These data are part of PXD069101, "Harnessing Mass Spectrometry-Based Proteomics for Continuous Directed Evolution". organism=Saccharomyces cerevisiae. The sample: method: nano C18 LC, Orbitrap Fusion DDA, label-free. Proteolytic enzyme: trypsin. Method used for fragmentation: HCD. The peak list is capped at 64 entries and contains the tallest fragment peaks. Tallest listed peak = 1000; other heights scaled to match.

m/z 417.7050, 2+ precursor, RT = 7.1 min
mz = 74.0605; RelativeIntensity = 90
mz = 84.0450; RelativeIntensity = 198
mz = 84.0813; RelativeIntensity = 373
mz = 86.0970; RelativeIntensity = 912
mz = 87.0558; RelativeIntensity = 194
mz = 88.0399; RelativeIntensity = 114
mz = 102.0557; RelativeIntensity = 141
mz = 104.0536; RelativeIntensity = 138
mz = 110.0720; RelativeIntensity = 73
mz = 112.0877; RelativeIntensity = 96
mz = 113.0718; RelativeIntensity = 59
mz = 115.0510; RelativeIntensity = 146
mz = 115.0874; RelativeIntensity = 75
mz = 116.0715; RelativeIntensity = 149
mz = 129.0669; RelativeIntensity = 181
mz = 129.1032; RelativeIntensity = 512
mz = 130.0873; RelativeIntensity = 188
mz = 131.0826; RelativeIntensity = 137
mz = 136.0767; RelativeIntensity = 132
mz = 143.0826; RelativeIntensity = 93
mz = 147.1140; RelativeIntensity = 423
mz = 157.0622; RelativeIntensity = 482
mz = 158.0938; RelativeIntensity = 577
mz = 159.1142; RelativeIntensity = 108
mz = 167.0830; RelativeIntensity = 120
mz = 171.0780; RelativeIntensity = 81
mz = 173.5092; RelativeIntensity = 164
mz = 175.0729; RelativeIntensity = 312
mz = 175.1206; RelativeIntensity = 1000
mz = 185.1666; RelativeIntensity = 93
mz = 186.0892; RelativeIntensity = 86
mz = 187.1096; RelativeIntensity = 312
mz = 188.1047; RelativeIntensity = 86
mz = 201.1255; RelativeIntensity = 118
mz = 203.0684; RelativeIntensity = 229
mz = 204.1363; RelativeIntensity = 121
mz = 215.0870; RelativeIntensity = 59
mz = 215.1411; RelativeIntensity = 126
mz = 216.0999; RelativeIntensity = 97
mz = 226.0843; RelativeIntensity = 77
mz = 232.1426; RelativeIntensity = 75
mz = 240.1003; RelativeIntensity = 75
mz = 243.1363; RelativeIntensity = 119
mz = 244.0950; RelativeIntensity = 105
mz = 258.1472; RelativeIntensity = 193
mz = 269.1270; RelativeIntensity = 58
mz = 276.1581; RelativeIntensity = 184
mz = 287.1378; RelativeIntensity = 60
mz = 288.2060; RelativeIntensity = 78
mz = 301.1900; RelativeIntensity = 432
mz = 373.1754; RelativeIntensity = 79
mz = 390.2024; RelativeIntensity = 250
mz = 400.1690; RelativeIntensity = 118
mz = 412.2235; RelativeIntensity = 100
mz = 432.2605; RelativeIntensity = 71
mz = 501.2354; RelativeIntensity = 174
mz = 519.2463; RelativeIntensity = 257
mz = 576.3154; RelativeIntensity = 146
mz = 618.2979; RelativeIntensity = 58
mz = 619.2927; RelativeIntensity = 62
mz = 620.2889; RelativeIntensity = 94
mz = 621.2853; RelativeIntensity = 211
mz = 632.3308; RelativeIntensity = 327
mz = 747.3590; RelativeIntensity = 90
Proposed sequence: SDEKAER
Confidence in the match: about even, 60%
Neutral mass: 833.395 Da
Interpreted peaks: imm E-H2O (84.0450), imm K-NH3 (84.0813), imm D (88.0399), imm E (102.0557), imm R-NH3 (112.0877), y1-NH3 (158.0938), a2 (175.0729), y1 (175.1206), b2 (203.0684), y2-NH3 (287.1378), y5 (632.3308), y6 (747.3590)